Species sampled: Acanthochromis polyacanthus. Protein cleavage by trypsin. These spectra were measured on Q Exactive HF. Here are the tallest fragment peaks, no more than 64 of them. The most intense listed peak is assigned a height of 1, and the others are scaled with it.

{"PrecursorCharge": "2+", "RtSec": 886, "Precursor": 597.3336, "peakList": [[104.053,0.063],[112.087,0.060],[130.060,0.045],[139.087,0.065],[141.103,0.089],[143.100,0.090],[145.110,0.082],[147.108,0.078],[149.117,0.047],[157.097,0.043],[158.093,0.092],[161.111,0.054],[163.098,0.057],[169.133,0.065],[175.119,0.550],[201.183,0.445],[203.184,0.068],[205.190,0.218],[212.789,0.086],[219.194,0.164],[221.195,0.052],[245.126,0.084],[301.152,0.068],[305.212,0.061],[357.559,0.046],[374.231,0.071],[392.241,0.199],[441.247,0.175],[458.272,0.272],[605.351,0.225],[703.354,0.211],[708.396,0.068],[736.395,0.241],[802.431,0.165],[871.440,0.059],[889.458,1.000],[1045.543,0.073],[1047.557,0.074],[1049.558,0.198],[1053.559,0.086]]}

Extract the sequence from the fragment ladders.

Neutral mass 1192.653 Da (precursor m/z 597.3336, 2+).

y series from the C-terminal end, starting value H2O + H+ (19.018):
y1 175.119: +156.101 = R
y(n) 458.272: +283.153 = residues not identified by this step
y(n) 703.354: +245.082 = a gap that may be M + N (this step gives no order)
y(n) 802.431: +99.077 = V
Subtracting the last y ion from MH+: 391.23 = S with the terminal +304.21

The b-ion series, read from the N-terminus, with a start of 1.007 (one proton):
b1 392.241: +391.234 = S with the terminal +304.21
b3 605.351: +213.110 = a gap that may be G + R, or N + V (this step gives no order)
b4 736.395: +131.044 = M

b 605.351 plus y 703.354 differs from the neutral mass plus two protons by 114.04 = N

Partial sequence: (itraq8)-SVNM{283.153}R.

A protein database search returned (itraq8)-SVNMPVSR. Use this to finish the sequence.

- PVS: calculated 283.153, observed 283.153
Total: 1192.654 Da calculated, 1192.653 Da from the precursor.

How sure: 99%
Assigned peaks: immonium M 104.053, immonium R-17 112.087, y1-17 158.093, y1 175.119, y2-17 245.126, intact tag 305.212, b1 392.241, y4-17 441.247, y4 458.272, b3 605.351, y6 703.354, a4 708.396, b4 736.395, y7 802.431